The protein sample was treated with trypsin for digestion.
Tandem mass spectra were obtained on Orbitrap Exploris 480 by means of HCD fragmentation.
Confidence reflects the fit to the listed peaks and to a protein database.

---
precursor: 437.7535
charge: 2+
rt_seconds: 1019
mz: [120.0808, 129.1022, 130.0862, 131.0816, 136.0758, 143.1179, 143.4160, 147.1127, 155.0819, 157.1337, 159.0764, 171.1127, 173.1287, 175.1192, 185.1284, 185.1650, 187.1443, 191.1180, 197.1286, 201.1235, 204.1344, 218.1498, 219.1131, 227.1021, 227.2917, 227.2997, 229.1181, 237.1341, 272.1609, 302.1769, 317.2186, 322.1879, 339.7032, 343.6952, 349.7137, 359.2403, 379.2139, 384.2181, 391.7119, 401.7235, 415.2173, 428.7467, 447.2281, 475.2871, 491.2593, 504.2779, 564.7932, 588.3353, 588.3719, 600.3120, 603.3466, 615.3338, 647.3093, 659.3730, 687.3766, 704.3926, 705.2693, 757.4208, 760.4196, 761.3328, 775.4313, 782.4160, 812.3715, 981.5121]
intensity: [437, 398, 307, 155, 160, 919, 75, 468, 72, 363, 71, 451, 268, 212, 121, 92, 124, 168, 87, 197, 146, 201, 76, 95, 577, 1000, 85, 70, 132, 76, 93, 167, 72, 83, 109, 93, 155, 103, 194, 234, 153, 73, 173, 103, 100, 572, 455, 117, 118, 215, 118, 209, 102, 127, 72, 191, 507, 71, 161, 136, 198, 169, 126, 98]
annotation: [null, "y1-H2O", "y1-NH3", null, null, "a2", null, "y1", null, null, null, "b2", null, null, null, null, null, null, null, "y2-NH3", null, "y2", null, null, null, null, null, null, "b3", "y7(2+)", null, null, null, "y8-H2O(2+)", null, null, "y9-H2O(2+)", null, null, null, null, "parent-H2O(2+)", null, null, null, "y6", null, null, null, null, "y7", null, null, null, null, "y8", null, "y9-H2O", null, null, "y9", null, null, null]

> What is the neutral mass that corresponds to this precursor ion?
Mass (neutral) 873.492 Da, computed as (m/z − 1.00728) × 2.

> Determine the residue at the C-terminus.
K (lysine).

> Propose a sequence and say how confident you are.
VATVAGSAAK - very strong

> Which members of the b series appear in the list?
b2 and b3.

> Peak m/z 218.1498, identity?
m/z 218.1498 is due to y2, that is, the last 2 residues (AK), charge 1+.

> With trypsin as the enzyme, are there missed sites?
Missed cleavages: none.